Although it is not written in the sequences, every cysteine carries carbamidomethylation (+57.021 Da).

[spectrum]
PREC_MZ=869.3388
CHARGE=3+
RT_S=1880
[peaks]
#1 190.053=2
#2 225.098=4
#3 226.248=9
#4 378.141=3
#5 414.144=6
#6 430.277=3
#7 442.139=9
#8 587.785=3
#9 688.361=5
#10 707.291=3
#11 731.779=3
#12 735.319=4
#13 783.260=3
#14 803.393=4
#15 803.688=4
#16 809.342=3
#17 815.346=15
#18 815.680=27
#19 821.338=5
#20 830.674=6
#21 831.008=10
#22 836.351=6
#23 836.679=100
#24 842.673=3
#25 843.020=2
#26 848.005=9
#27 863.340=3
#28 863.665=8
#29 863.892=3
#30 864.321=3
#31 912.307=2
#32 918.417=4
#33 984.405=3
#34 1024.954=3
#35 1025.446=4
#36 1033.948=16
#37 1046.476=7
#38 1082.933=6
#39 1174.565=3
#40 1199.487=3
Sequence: [+42.0106]-M[+15.9949]DHPEDES[+79.9663]HSEKQDDEEALAR
Estimated probability: 0.55
Other contenders: [+42.0106]-M[+15.9949]DHPEDESHS[+79.9663]EKQDDEEALAR 0.45
Same sequence; the site is what is uncertain.
Ions assigned (top candidate): 430.28: y(4) | 688.36: y(6) | 803.39: y(7) | 918.42: y(8) | 1046.48: y(9) | 1174.57: y(10) | 587.79: y(10)++ | 1082.93: y(18)++ | 190.05: b(1) | 442.14: b(3) | 783.26: b(6) | 912.31: b(7) | 1033.95: y(18)-H3PO4++ | 378.14: b(3)-CH4SO | 731.78: b(12)-H3PO4++ | 414.14: a(3) | 836.68: parent-H3PO4+++ | 848.01: parent-CH4SO+++ | 863.34: parent-H2O+++ | 863.67: parent-NH3+++ | 225.10: int(HS)

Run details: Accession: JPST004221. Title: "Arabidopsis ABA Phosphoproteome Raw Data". The sample under study is from Arabidopsis thaliana. Recorded for this sample: strain: Col-0; genotype: wild type; material: root; treatment: abscisic acid (ABA); dose: 50 µM; time: 0 min; extract: phosphopeptide enrichment (HAMMOC). The digestion used trypsin. Instrument: Q Exactive, HCD.